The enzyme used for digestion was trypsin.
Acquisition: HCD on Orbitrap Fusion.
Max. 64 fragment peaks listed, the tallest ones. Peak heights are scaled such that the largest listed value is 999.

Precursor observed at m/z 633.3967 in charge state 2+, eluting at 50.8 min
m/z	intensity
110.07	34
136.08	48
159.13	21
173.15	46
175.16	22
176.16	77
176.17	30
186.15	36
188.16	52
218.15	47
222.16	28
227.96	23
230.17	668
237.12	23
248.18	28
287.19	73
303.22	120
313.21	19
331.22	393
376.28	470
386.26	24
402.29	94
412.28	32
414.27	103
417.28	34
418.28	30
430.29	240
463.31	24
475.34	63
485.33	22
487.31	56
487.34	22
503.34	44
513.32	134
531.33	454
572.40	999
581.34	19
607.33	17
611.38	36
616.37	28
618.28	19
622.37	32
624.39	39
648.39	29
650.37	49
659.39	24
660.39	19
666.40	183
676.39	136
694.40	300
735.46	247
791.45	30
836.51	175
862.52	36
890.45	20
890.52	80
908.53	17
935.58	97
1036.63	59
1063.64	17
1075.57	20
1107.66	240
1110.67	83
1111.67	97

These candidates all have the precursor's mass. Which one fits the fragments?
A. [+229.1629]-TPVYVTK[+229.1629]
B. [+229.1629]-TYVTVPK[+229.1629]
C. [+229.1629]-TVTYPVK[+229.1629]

C, sequence [+229.1629]-TVTYPVK[+229.1629]. b and y ions matched in the spectrum: 4 for A, 6 for B and 12 for C.

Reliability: 0.99
Labelled peaks:
376.28,y1
475.34,y2
572.40,y3
735.46,y4
836.51,y5
935.58,y6
331.22,b1
430.29,b2
531.33,b3
694.40,b4
791.45,b5
890.52,b6
412.28,b2-H2O
513.32,b3-H2O
676.39,b4-H2O
303.22,a1
402.29,a2
503.34,a3
666.40,a4
862.52,a6
624.39,precursor-H2O++
136.08,Imm-Y
230.17,cleaved tag